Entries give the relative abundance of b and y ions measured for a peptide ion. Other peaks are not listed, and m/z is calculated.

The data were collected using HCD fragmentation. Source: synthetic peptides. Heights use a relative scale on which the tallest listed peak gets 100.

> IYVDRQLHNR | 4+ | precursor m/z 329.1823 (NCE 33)
• 175.119 [92] "y1"
• 213.614 [11] "y3++"
• 275.160 [7] "y6+++"
• 289.162 [46] "y2"
• 334.185 [3] "y5++"
• 346.525 [5] "y8+++"
• 412.236 [54] "y6++"
• 426.221 [49] "y3"
• 469.749 [71] "y7++"
• 513.280 [12] "b8++"
• 519.284 [100] "y8++"
• 539.305 [25] "y4"
• 667.363 [19] "y5"

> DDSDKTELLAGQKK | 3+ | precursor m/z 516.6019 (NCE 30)
• 147.113 [28] "y1"
• 230.648 [3] "y4++"
• 231.061 [21] "b2"
• 266.166 [19] "y5++"
• 275.208 [12] "y2"
• 322.708 [22] "y6++"
• 379.250 [10] "y7++"
• 460.288 [49] "y4"
• 531.325 [100] "y5"
• 558.343 [7] "y10++"
• 615.856 [12] "y11++"
• 637.299 [4] "b12++"
• 644.409 [37] "y6"
• 659.372 [40] "y12++"
• 716.886 [6] "y13++"
• 757.493 [5] "y7"
• 791.305 [37] "b7"
• 904.389 [51] "b8"
• 987.583 [5] "y9"
• 1017.474 [8] "b9"

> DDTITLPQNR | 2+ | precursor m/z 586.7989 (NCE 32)
• 175.119 [8] "y1"
• 231.061 [16] "b2"
• 289.162 [1] "y2"
• 332.109 [30] "b3"
• 417.220 [2] "y3"
• 445.193 [4] "b4"
• 514.273 [84] "y4"
• 546.241 [5] "b5"
• 627.357 [29] "y5"
• 659.325 [1] "b6"
• 728.405 [100] "y6"
• 756.377 [1] "b7"
• 841.489 [16] "y7"
• 942.537 [3] "y8"

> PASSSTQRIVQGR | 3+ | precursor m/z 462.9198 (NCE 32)
• 169.097 [14] "b2"
• 175.119 [3] "y1"
• 232.140 [1] "y2"
• 256.129 [3] "b3"
• 360.199 [2] "y3"
• 408.204 [1] "b8++"
• 428.759 [1] "y7++"
• 459.267 [2] "y4"
• 479.283 [2] "y8++"
• 514.280 [1] "b10++"
• 522.799 [5] "y9++"
• 566.315 [13] "y10++"
• 572.352 [2] "y5"
• 609.831 [100] "y11++"
• 645.350 [97] "y12++"

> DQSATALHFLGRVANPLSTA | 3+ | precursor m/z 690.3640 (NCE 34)
• 191.103 [47] "y2"
• 244.093 [47] "b2"
• 278.135 [10] "y3"
• 331.125 [7] "b3"
• 402.162 [2] "b4"
• 488.271 [9] "y5"
• 503.210 [2] "b5"
• 574.247 [3] "b6"
• 602.314 [1] "y6"
• 649.336 [5] "b12++"
• 687.331 [2] "b7"
• 691.881 [2] "y13++"
• 698.870 [5] "b13++"
• 734.389 [13] "b14++"
• 791.410 [100] "b15++"
• 824.390 [4] "b8"
• 834.465 [3] "y16++"
• 839.937 [13] "b16++"
• 869.984 [1] "y17++"
• 896.479 [14] "b17++"
• 913.500 [5] "y18++"
• 939.995 [6] "b18++"
• 971.458 [2] "b9"
• 985.543 [2] "y10"
• 1084.542 [2] "b10"
• 1098.627 [2] "y11"
• 1245.695 [2] "y12"

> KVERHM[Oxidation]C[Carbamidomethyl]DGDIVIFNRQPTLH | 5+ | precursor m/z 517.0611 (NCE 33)
• 156.077 [72] "y1"
• 228.171 [1] "b2"
• 269.161 [9] "y2"
• 325.690 [1] "b5++"
• 338.182 [1] "y8+++"
• 357.213 [1] "b3"
• 358.160 [1] "b8+++"
• 370.208 [1] "y3"
• 375.877 [1] "y9+++"
• 376.214 [1] "y6++"
• 377.167 [1] "b9+++"
• 399.208 [1] "b6++"
• 415.510 [5] "b10+++"
• 433.236 [8] "y7++"
• 467.261 [6] "y4"
• 479.223 [2] "b7++"
• 506.770 [40] "y8++"
• 513.314 [1] "b4"
• 536.737 [6] "b8++"
• 563.312 [51] "y9++"
• 565.247 [5] "b9++"
• 612.846 [12] "y10++"
• 622.761 [100] "b10++"
• 650.373 [2] "b5"
• 669.388 [1] "y11++"
• 679.303 [27] "b11++"
• 728.837 [6] "b12++"
• 751.421 [1] "y6"
• 797.409 [1] "b6"
• 865.464 [3] "y7"
• 1012.532 [2] "y8"
• 1244.515 [1] "b10"

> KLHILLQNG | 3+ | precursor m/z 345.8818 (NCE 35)
• 190.082 [6] "y2"
• 190.126 [3] "b3++"
• 242.186 [10] "b2"
• 246.668 [16] "b4++"
• 303.210 [85] "b5++"
• 359.752 [100] "b6++"
• 379.245 [58] "b3"
• 423.782 [3] "b7++"
• 492.329 [87] "b4"
• 605.413 [81] "b5"
• 718.497 [8] "b6"

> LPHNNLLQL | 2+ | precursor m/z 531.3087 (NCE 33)
• 132.102 [20] "y1"
• 211.144 [1] "b2"
• 260.160 [20] "y2"
• 288.648 [13] "b5++"
• 345.190 [15] "b6++"
• 348.203 [6] "b3"
• 373.245 [2] "y3"
• 401.732 [2] "b7++"
• 462.246 [3] "b4"
• 465.761 [1] "b8++"
• 576.289 [58] "b5"
• 689.373 [100] "b6"
• 802.457 [42] "b7"
• 930.516 [9] "b8"
• 948.526 [1] "y8"

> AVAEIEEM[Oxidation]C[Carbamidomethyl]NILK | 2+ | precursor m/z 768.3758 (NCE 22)
• 147.113 [33] "y1"
• 171.113 [35] "b2"
• 242.150 [29] "b3"
• 260.197 [44] "y2"
• 371.193 [71] "b4"
• 373.281 [9] "y3"
• 462.220 [1] "y7++"
• 484.277 [37] "b5"
• 487.324 [11] "y4"
• 526.741 [3] "y8++"
• 583.283 [21] "y9++"
• 613.319 [18] "b6"
• 647.354 [19] "y5"
• 647.805 [16] "y10++"
• 683.323 [68] "y11++"
• 732.857 [5] "y12++"
• 742.362 [9] "b7"
• 794.390 [26] "y6"
• 889.397 [7] "b8"
• 923.432 [48] "y7"
• 1049.428 [4] "b9"
• 1052.475 [100] "y8"
• 1163.471 [4] "b10"
• 1165.559 [50] "y9"
• 1276.555 [23] "b11"
• 1294.602 [18] "y10"
• 1365.639 [24] "y11"
• 1389.639 [13] "b12"

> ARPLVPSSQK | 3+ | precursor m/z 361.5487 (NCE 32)
• 147.113 [15] "y1"
• 228.146 [16] "b2"
• 273.648 [23] "y5++"
• 275.171 [6] "y2"
• 325.198 [4] "b3"
• 438.282 [100] "b4"
• 449.235 [28] "y4"
• 537.351 [15] "b5"
• 546.288 [40] "y5"

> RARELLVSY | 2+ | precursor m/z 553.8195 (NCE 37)
• 182.081 [94] "y1"
• 228.146 [2] "b2"
• 257.148 [41] "b4++"
• 269.113 [100] "y2"
• 313.690 [34] "b5++"
• 368.182 [4] "y3"
• 370.232 [79] "b6++"
• 384.247 [9] "b3"
• 419.767 [63] "b7++"
• 463.283 [46] "b8++"
• 513.289 [3] "b4"
• 594.350 [2] "y5"
• 626.373 [6] "b5"
• 739.457 [19] "b6"
• 838.526 [6] "b7"
• 879.493 [4] "y7"
• 950.531 [9] "y8"

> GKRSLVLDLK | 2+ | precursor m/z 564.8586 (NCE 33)
• 147.113 [45] "y1"
• 186.124 [1] "b2"
• 260.197 [78] "y2"
• 321.208 [2] "b6++"
• 342.225 [2] "b3"
• 375.224 [8] "y3"
• 377.750 [3] "b7++"
• 429.257 [1] "b4"
• 435.264 [22] "b8++"
• 472.300 [1] "y8++"
• 488.308 [4] "y4"
• 491.806 [7] "b9++"
• 536.348 [1] "y9++"
• 542.341 [3] "b5"
• 587.376 [2] "y5"
• 641.409 [8] "b6"
• 700.460 [1] "y6"
• 754.493 [10] "b7"
• 787.492 [2] "y7"
• 869.520 [100] "b8"
• 943.594 [1] "y8"
• 982.604 [15] "b9"